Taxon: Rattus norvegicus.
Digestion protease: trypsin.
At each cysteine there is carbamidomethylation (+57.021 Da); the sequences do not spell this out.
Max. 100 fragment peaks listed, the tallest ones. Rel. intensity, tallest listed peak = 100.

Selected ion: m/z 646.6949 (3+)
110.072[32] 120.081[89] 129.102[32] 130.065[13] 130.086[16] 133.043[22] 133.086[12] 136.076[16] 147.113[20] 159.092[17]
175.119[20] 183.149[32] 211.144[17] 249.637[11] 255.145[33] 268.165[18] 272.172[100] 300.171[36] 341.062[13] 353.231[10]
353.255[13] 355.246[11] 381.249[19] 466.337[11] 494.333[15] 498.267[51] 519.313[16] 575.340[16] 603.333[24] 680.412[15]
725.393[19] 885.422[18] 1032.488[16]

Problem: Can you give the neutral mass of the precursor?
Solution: (m/z − 1.00728) × 3 = 1937.063 Da.

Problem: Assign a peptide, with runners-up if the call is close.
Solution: WIIPIGLLFCNLPEPR
How sure: 0.99
Not ruled out: none found

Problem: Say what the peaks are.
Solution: 272.172 is y2; 120.081 is F immonium; 498.267 is y4; 300.171 is b2; 255.145 is y2-NH3; 183.149 is int IP-CO; 133.043 is C(cam) immonium; 175.119 is y1; 725.393 is y6; 381.249 is int IPIG; 885.422 is y7; 268.165 is int PIG; 211.144 is int IP; 159.092 is W immonium; 1032.488 is y8; 494.333 is int PIGLL; 680.412 is b6; 249.637 is y4++